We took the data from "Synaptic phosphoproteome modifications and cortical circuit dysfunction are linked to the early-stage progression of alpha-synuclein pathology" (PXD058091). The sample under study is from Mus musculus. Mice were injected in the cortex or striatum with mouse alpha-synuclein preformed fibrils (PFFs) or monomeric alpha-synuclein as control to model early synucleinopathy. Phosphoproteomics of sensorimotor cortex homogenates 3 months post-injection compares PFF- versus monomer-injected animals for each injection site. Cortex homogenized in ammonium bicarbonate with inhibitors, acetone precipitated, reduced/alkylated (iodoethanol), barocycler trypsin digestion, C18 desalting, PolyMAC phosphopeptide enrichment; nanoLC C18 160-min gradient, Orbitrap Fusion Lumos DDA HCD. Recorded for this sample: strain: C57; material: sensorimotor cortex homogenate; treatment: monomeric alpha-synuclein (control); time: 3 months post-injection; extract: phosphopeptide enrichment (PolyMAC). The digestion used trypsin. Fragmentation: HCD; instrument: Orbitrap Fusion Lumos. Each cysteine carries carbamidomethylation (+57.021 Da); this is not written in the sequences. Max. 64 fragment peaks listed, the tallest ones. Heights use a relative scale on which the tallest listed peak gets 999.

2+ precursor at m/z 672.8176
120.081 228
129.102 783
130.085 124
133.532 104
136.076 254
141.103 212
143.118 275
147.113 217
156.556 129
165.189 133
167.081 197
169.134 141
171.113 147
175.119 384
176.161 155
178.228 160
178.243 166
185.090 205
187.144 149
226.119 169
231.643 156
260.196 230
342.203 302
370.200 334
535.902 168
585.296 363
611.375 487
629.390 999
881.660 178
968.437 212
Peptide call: unknown
Neutral mass: 1343.621 Da